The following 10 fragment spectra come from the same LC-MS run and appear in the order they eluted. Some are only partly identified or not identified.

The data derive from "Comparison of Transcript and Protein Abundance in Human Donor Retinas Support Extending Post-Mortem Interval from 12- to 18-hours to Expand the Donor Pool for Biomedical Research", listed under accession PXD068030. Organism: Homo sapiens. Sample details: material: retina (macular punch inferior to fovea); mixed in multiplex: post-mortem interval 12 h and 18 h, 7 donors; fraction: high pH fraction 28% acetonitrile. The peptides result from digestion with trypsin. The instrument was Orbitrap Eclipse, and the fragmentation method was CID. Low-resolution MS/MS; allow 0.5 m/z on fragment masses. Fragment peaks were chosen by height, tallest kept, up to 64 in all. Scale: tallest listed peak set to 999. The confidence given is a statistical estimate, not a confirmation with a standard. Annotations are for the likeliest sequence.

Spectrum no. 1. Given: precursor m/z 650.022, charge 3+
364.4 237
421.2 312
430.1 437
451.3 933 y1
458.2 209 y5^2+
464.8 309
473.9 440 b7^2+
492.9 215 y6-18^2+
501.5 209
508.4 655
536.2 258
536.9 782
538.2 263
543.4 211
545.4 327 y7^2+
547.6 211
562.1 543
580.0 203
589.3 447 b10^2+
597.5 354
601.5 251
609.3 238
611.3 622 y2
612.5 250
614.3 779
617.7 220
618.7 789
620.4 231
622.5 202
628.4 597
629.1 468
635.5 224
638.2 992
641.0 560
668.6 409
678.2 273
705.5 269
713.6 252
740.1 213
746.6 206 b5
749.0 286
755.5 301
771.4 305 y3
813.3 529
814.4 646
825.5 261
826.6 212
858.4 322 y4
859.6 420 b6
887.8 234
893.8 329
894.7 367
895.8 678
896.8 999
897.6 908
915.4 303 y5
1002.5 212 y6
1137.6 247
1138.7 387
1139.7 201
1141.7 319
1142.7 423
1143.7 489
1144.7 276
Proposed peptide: [TMTpro]-GAIVTISSGSC[Carbamidomethyl]C[Carbamidomethyl]K[TMTpro] (very high)
Chemical formula: C69[13C]14H144N18[15N]4O26S2
Cleavages seen: 8 of 12
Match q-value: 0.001
Residues whose order the peaks leave open: G1-T5

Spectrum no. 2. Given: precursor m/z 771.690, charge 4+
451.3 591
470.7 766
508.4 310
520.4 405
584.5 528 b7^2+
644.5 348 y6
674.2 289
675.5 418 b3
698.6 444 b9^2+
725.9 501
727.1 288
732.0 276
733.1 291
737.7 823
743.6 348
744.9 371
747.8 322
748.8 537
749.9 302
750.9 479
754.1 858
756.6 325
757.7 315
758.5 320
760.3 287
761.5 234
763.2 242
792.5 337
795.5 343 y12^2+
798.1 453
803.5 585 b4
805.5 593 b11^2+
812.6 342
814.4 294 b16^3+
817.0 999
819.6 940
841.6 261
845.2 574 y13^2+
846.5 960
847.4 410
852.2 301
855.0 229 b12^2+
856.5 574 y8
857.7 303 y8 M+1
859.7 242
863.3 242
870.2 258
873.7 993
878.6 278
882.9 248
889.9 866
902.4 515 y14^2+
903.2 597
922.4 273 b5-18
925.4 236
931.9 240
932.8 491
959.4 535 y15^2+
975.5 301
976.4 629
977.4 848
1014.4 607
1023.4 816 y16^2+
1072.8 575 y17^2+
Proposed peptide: [TMTpro]-IQEQHVQIDVDVSK[TMTpro]PDLTAALR (very high)
Chemical formula: C123[13C]14H229N33[15N]4O42
Cleavages seen: 12 of 21
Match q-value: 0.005
Termini: one end was not made by the enzyme
Residues whose order the peaks leave open: I1-E3, S13-K14, P15-D16, L17-R22

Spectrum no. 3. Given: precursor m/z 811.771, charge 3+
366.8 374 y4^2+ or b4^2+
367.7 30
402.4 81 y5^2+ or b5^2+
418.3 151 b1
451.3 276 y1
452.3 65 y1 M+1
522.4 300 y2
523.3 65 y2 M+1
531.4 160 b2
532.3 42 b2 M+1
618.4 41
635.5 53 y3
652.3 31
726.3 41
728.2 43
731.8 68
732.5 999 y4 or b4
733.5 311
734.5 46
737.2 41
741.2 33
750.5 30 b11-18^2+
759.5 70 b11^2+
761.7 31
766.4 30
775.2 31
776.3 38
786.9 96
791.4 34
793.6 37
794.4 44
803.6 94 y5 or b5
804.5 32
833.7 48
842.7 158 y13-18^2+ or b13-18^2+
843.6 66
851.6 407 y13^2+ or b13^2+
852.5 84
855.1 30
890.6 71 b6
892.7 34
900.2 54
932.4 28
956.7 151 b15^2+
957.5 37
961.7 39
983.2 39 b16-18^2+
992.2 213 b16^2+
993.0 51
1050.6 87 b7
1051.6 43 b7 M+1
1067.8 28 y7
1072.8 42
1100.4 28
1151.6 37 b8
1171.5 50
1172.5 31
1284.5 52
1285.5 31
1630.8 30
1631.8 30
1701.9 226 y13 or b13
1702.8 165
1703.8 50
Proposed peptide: [TMTpro]-IISNASC[Carbamidomethyl]TTNC[Trioxidation]LAPLAK[TMTpro] (moderate)

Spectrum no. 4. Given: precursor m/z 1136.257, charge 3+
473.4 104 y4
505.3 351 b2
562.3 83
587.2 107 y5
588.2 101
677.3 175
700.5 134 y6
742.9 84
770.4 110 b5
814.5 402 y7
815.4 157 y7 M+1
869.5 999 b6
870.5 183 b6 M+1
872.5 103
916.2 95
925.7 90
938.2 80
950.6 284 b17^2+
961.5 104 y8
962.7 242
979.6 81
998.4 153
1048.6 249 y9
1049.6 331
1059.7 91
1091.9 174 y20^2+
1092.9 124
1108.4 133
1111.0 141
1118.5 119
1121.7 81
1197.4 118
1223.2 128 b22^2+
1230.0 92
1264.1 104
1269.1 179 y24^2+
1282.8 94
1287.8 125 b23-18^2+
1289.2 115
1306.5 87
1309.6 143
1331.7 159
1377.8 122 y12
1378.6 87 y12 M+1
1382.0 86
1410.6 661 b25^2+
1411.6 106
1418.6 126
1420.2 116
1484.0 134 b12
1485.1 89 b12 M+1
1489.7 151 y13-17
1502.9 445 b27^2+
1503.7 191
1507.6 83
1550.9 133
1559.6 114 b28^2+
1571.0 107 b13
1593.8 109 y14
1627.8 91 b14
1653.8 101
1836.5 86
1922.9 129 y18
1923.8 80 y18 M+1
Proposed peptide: [TMTpro]-TVPPAVPGVTFLSGGQSEEEASFNLNAINR via the M+1 peak (low); or [TMTpro]-TVPPAVPGVTFLSGGQSEEEASFN[Deamidated]LNAINR (very low)
Deamidation and a 13C precursor both add about 1 Da.

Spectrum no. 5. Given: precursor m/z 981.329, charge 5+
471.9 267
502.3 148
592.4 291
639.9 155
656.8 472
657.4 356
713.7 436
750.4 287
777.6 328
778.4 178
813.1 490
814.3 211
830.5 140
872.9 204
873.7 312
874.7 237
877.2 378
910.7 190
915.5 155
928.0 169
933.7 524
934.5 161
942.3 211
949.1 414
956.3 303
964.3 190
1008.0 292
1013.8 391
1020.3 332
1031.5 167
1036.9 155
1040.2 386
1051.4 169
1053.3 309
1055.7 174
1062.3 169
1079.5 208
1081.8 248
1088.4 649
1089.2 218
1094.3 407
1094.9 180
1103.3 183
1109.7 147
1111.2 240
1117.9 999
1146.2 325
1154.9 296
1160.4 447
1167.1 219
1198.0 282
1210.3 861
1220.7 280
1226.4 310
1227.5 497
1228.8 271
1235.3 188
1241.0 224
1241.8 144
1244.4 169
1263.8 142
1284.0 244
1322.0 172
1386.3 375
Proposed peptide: no reliable match

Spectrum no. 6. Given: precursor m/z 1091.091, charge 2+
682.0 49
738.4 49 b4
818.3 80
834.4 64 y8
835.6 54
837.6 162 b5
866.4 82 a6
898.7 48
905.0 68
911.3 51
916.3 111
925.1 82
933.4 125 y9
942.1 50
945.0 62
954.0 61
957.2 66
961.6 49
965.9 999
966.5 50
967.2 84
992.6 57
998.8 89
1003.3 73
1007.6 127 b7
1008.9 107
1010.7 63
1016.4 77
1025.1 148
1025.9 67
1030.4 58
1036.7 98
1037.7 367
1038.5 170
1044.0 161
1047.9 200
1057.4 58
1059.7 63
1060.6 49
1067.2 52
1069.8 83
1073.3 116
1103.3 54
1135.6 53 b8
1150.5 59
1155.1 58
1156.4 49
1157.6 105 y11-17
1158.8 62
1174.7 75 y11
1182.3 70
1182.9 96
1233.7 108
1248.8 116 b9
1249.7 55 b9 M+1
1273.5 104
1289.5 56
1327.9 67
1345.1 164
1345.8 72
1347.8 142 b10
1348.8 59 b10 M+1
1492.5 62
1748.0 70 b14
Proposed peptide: [TMTpro]-FTANVGIQIVGDDLTVTN (high)
Chemical formula: C90[13C]7H158N22[15N]2O32
Cleavages seen: 7 of 17
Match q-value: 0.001
Termini: one end was not made by the enzyme
Residues whose order the peaks leave open: F1-N4, G6-I7, G11-L14, T15-N18

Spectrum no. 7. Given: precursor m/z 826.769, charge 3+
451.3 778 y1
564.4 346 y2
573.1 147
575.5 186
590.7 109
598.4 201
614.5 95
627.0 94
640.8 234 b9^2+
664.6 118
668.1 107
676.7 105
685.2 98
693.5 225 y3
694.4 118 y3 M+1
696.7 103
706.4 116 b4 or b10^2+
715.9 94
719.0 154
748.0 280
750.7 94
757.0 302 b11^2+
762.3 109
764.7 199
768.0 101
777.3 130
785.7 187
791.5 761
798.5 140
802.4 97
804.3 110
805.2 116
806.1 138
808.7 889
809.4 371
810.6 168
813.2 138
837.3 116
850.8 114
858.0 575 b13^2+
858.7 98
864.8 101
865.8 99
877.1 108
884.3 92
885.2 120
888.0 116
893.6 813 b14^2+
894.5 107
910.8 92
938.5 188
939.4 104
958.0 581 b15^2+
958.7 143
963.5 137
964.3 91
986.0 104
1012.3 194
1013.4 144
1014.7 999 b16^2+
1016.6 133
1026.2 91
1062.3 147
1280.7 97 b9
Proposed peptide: [TMTpro]-N[Deamidated]ATNVEQAFMTMAAEIK[TMTpro] (low); or [TMTpro]-NATN[Deamidated]VEQAFMTMAAEIK[TMTpro] (very low)
The site of the modification is ambiguous.

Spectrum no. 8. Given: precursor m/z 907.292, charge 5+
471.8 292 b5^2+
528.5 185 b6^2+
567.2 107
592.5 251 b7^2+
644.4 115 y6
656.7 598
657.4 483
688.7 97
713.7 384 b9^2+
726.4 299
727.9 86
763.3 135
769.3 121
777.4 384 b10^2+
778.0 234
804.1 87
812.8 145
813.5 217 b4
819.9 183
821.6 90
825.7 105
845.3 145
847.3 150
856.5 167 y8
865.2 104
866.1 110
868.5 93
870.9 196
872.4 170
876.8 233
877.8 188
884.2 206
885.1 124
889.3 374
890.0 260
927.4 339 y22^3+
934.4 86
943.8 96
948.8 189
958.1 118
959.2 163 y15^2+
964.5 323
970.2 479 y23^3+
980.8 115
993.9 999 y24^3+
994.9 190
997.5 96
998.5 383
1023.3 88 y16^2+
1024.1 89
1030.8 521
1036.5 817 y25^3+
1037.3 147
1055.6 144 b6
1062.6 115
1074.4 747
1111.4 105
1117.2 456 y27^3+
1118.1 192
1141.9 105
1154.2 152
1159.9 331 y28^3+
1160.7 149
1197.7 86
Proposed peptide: [TMTpro]-LHEEEIQELQAQIQEQHVQIDVDVSK[TMTpro]PDLTAALR via the M+1 peak (high)
Chemical formula: C185[13C]14H326N50[15N]4O65
Cleavages seen: 12 of 33
Residues whose order the peaks leave open: L1-E4, E8-L9, I13-V18, I20-K26, P27-D28, L29-R34

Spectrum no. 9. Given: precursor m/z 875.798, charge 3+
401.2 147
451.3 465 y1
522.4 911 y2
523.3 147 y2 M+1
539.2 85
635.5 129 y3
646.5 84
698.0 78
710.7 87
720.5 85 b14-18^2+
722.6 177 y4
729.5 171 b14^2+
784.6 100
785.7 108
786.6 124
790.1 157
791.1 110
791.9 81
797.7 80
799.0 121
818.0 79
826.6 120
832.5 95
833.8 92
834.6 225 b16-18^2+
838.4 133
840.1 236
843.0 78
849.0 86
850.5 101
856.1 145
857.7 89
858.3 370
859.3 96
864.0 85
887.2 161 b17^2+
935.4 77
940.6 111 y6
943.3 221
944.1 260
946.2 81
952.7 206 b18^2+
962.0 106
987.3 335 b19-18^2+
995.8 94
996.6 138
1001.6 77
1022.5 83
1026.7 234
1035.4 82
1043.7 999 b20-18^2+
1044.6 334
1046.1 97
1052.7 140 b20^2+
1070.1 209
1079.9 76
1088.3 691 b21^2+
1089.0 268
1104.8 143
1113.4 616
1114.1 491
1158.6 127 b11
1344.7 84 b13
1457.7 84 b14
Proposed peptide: YAPTEAQLNAVDALIDSMSLAK[TMTpro] (high)
Chemical formula: C109[13C]7H190N26[15N]2O38S
Cleavages seen: 9 of 21
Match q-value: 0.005
Residues whose order the peaks leave open: Y1-V11, D12-A13, I15-D16

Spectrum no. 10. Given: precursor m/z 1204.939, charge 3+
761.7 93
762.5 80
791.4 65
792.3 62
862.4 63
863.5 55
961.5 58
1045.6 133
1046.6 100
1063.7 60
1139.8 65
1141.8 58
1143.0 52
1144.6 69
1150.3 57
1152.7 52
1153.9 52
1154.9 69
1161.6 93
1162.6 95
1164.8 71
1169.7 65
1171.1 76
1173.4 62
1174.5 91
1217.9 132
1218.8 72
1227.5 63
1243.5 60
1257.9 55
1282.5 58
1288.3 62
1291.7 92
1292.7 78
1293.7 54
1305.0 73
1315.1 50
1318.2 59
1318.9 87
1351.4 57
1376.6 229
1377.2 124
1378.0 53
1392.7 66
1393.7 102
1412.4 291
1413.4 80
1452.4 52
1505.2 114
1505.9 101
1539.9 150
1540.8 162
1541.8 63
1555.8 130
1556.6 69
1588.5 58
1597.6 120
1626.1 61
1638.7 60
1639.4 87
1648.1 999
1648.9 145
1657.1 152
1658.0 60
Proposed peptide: no confident match